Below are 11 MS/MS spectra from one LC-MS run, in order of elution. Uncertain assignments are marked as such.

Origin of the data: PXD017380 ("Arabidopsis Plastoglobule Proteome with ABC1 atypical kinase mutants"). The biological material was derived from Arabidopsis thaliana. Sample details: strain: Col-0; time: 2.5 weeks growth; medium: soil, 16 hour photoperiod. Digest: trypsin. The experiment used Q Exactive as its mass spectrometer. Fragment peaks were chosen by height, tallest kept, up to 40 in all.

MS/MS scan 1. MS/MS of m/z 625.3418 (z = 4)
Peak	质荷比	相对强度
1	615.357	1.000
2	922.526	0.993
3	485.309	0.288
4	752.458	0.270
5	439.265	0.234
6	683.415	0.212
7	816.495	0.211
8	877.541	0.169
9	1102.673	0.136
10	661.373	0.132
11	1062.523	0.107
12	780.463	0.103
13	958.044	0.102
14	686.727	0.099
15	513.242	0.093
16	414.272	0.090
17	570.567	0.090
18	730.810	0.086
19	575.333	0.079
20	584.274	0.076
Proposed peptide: DSPAAAAAPDGATATKPKPPP(+15.99)IGPKR, probability 15%; or DSPAAAAAPDGATATKPKPPPIGP(+15.99)KR, probability 15%
The fragments leave the site open.
Neutral mass: 2497.338 Da
Fragment annotation, assuming the first:
* 683.415 = y6+
* 780.463 = y7+ +P
* 877.541 = y8+ +P
* 439.265 = y8++
* 1102.673 = y10+ +PK
* 752.458 = y14++
* 816.495 = y16++ +GA
* 922.526 = y18++ +PD
* 615.357 = y18+++
* 958.044 = y19++ +A
* 584.274 = b7+

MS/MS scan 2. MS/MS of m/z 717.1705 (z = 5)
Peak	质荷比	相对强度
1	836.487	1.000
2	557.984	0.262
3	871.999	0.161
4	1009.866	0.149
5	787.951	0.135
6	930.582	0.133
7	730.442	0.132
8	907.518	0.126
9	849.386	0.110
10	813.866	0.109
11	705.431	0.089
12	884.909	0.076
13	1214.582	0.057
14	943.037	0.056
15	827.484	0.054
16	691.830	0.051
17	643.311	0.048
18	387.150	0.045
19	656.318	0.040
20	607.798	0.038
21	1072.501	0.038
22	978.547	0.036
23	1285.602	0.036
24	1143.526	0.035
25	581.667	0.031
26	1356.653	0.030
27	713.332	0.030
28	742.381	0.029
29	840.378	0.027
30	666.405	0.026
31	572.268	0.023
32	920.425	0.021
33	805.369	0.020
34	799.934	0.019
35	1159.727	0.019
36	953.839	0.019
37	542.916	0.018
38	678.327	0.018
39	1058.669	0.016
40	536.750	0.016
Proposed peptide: AAEDPAPASSSSK(+57.02)DSPAAAAAPDGATATKPKPPPIGPK, probability 30%
Neutral mass: 3580.816 Da
Fragment annotation:
* 705.431 = y7+
* 930.582 = y9+ +PK
* 1058.669 = y10+ +K
* 1159.727 = y11+ +T
* 666.405 = y13++ +TA
* 730.442 = y15++ +GA
* 787.951 = y16++ +D
* 836.487 = y17++ +P
* 557.984 = y17+++
* 871.999 = y18++ +A
* 581.667 = y18+++
* 907.518 = y19++ +A
* 943.037 = y20++ +A
* 978.547 = y21++ +A
* 953.839 = y30+++
* 1009.866 = y32+++ +PA
* 387.150 = b4+
* 813.866 = b17++
* 849.386 = b18++ +A
* 884.909 = b19++ +A
* 920.425 = b20++ +A
* 827.484 = y17-H2O++
* 840.378 = b18-H2O++

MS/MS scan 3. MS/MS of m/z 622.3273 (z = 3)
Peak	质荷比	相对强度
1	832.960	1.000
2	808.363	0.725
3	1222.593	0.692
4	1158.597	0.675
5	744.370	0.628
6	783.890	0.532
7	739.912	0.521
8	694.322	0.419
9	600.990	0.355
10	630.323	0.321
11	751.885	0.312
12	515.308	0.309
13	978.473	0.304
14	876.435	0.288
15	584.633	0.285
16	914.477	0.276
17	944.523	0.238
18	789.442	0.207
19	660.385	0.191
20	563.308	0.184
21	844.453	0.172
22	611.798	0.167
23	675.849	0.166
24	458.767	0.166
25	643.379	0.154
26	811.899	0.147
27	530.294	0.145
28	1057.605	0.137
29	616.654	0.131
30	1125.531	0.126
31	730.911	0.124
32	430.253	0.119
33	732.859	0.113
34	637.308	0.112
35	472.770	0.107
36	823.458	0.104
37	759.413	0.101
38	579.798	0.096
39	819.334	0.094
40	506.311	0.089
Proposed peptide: IK(+57.02)TDKPFGINGSM(+15.99)DLR, probability 90%
Error: +4.7 ppm; Cleavages seen: 10 of 15; Neutral mass: 1863.960 Da
Fragment annotation:
* 637.308 = y5+
* 694.322 = y6+ +G
* 808.363 = y7+ +N
* 978.473 = y9+ +GI
* 1125.531 = y10+ +F
* 1222.593 = y11+ +P
* 611.798 = y11++
* 675.849 = y12++ +K
* 783.890 = y14++ +TD
* 876.435 = y15++ +K(+57.02)
* 584.633 = y15+++
* 643.379 = b5+
* 944.523 = b8+ +PFG
* 472.770 = b8++
* 1057.605 = b9+ +I
* 630.323 = y6-CH4SO+
* 744.370 = y7-CH4SO+
* 914.477 = y9-CH4SO+
* 1158.597 = y11-CH4SO+
* 579.798 = y11-CH4SO++
* 751.885 = y14-CH4SO++
* 600.990 = precursor-CH4SO+++
* 616.654 = precursor-NH3+++
* 530.294 = int. K(+57.02)TDK

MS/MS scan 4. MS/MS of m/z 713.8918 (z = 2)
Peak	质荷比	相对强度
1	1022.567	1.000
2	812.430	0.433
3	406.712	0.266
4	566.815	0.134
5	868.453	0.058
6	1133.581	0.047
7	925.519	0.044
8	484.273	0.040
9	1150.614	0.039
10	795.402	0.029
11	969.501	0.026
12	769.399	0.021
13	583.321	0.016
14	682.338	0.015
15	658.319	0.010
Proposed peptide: YLQPLPPTEAAAR, probability 90%
Error: +5.2 ppm; Cleavages seen: 4 of 12; Neutral mass: 1425.769 Da
Fragment annotation:
* 812.430 = y8+
* 406.712 = y8++
* 925.519 = y9+ +L
* 1022.567 = y10+ +P
* 1150.614 = y11+ +Q
* 795.402 = y8-NH3+
* 1133.581 = y11-NH3+
* 566.815 = y11-H2O++

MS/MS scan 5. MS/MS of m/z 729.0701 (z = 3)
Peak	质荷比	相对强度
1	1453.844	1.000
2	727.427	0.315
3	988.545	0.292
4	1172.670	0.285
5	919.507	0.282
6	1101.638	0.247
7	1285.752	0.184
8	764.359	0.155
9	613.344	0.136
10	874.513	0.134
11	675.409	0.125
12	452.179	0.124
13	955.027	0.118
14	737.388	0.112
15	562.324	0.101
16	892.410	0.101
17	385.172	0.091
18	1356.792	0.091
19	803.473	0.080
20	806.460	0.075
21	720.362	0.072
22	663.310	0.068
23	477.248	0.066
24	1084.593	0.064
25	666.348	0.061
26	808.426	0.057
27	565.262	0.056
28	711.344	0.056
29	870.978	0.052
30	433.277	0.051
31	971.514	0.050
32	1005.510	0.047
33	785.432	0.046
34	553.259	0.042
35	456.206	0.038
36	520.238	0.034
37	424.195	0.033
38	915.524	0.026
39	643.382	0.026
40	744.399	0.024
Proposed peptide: LYAPESAPALALNAQIEK(+57.02)TK, probability 65%; or LYAPESAPALALNAQIEKTK(+57.02), probability 5%
The fragments leave the site open.
Neutral mass: 2184.188 Da
Fragment annotation, assuming the first:
* 433.277 = y3+ +K(+57.02)TK
* 562.324 = y4+ +E
* 675.409 = y5+ +I
* 803.473 = y6+ +Q
* 874.513 = y7+ +A
* 988.545 = y8+ +N
* 1101.638 = y9+ +L
* 1172.670 = y10+ +A
* 1285.752 = y11+ +L
* 643.382 = y11++
* 1356.792 = y12+ +A
* 1453.844 = y13+ +P
* 727.427 = y13++
* 806.460 = y15++ +SA
* 870.978 = y16++ +E
* 919.507 = y17++ +P
* 613.344 = y17+++
* 955.027 = y18++ +A
* 971.514 = y8-NH3+
* 1084.593 = y9-NH3+
* 385.172 = int. APES

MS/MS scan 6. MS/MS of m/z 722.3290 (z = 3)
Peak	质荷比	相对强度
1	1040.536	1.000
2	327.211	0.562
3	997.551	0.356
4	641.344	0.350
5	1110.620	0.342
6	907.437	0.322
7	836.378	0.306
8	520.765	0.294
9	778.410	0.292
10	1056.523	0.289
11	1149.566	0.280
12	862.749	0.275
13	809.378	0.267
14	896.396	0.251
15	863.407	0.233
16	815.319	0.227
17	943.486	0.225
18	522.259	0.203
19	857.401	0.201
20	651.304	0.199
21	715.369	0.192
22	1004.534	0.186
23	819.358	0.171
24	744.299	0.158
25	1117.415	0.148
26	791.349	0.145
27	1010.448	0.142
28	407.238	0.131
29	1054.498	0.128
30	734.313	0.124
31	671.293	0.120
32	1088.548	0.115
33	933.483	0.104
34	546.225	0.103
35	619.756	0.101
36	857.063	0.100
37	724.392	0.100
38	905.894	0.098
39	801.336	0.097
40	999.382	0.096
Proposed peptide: VLNLEEGGAFTNSSAEDM(+15.99)LK, carrying an aluminium ion in place of three protons (+23.958 Da) at an undetermined site, probability 40%
Neutral mass: 2163.965 Da
Fragment annotation:
* 407.238 = y3+ +M(+15.99)LK
* 522.259 = y4+ +D
* 651.304 = y5+ +E
* 809.378 = y7+ +SA
* 896.396 = y8+ +S
* 1010.448 = y9+ +N
* 836.378 = b8+
* 1054.498 = b10+ +AF
* 791.349 = y7-H2O+
* 819.358 = b8-NH3+

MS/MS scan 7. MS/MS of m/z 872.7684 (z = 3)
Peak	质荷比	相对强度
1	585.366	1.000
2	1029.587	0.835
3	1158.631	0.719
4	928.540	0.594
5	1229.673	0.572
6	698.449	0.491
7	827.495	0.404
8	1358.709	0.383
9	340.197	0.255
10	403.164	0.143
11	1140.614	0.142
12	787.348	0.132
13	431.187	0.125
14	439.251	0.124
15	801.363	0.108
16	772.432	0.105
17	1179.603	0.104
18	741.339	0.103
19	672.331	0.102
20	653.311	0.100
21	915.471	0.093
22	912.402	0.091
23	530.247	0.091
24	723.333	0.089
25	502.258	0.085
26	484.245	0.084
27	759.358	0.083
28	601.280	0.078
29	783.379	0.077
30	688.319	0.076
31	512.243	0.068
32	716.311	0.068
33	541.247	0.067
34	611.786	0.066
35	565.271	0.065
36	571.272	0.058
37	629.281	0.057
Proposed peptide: AT(+27.99)TEVGEAPATTTEAETTELPEIVK, probability 15%; or ATT(+27.99)EVGEAPATTTEAETTELPEIVK, probability 15%
The fragments leave the site open.
Neutral mass: 2615.283 Da
Fragment annotation, assuming the first:
* 585.366 = y5+
* 698.449 = y6+ +L
* 827.495 = y7+ +E
* 928.540 = y8+ +T
* 1029.587 = y9+ +T
* 1158.631 = y10+ +E
* 1229.673 = y11+ +A
* 1358.709 = y12+ +E
* 915.471 = y17++
* 530.247 = b5+
* 716.311 = b7+ +GE
* 787.348 = b8+ +A
* 1140.614 = y10-H2O+
* 512.243 = b5-H2O+
* 688.319 = a7+
* 759.358 = a8+

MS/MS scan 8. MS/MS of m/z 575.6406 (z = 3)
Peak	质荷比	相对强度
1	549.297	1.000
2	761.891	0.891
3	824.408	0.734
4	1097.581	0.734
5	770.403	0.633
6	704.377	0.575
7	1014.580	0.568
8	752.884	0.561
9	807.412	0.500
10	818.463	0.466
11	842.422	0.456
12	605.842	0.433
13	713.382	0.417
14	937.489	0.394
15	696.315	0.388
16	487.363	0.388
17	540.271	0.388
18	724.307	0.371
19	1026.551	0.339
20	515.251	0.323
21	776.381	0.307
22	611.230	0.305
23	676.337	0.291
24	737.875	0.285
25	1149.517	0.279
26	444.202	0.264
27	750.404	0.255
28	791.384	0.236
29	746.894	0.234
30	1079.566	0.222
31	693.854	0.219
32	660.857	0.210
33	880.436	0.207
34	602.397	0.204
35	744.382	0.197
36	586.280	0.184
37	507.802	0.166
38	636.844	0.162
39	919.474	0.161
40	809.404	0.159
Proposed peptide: ALDSQIAALSEDIVKK and an aluminium ion in place of three protons (+23.958 Da), position not fixed by the fragments, probability 90%
Neutral mass: 1723.900 Da
Fragment annotation:
* 487.363 = y4+
* 602.397 = y5+ +D
* 842.422 = y7+ +SE(+23.96)
* 1026.551 = y9+ +AL
* 1097.581 = y10+ +A
* 549.297 = y10++
* 605.842 = y11++ +I
* 713.382 = y13++ +SQ
* 515.251 = b5+
* 770.403 = b8+ +IAA
* 824.408 = y7-H2O+
* 937.489 = y8-H2O+
* 1079.566 = y10-H2O+
* 660.857 = y12-H2O++
* 704.377 = y13-H2O++
* 761.891 = y14-H2O++

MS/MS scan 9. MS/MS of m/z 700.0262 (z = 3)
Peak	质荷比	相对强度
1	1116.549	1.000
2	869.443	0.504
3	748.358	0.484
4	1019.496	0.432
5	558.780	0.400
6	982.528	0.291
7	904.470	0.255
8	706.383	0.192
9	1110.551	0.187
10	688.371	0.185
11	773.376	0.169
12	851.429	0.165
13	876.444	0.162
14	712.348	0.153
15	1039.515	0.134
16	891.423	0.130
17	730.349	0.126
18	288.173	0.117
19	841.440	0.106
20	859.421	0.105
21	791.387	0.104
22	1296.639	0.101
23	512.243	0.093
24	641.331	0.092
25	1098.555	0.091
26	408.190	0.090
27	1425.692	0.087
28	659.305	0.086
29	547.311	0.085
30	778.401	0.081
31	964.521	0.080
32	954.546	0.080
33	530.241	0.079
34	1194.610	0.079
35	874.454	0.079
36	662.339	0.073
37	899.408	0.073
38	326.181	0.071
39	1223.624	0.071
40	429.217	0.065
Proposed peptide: KFETLSYLPDLT(+27.99)DSELAK, probability 40%
Neutral mass: 2097.057 Da
Fragment annotation:
* 547.311 = y5+
* 662.339 = y6+ +D
* 791.387 = y7+ +T(+27.99)
* 904.470 = y8+ +L
* 1019.496 = y9+ +D
* 1116.549 = y10+ +P
* 558.780 = y10++
* 706.383 = b6+
* 869.443 = b7+ +Y
* 982.528 = b8+ +L
* 1194.610 = b10+ +PD
* 773.376 = y7-H2O+
* 688.371 = b6-H2O+
* 851.429 = b7-H2O+
* 964.521 = b8-H2O+

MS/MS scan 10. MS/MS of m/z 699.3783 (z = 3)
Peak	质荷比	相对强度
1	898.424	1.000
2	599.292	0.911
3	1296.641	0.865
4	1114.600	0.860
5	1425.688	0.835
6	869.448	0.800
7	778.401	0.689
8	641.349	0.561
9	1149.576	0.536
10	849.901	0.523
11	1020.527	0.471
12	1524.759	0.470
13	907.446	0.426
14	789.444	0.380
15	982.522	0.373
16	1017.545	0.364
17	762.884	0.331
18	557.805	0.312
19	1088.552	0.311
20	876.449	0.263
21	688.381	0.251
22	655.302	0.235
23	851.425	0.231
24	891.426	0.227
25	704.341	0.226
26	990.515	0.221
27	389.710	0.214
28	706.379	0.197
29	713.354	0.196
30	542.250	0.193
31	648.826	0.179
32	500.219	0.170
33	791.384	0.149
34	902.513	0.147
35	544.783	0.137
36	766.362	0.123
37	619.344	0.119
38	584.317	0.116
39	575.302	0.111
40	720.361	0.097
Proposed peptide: no confident match
Neutral mass: 2095.113 Da

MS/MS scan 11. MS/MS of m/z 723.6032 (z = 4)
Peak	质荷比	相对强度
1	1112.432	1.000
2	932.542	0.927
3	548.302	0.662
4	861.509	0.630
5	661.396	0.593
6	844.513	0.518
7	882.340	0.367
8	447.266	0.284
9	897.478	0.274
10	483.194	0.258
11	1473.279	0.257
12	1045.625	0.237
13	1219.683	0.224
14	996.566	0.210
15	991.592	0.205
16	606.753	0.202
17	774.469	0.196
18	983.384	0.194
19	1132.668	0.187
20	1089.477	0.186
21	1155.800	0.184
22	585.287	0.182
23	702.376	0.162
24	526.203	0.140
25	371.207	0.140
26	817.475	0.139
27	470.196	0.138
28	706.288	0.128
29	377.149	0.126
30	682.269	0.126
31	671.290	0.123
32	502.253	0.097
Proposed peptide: LSTSPEENTEVEAFNSSLASLITSVNK and an aluminium ion in place of three protons (+23.958 Da), position not fixed by the fragments, probability 40%
Neutral mass: 2890.384 Da
Fragment annotation:
* 548.302 = y5+
* 661.396 = y6+ +I
* 774.469 = y7+ +L
* 861.509 = y8+ +S
* 932.542 = y9+ +A
* 1045.625 = y10+ +L
* 1132.668 = y11+ +S
* 1219.683 = y12+ +S
* 882.340 = b8+
* 983.384 = b9+ +T
* 1112.432 = b10+ +E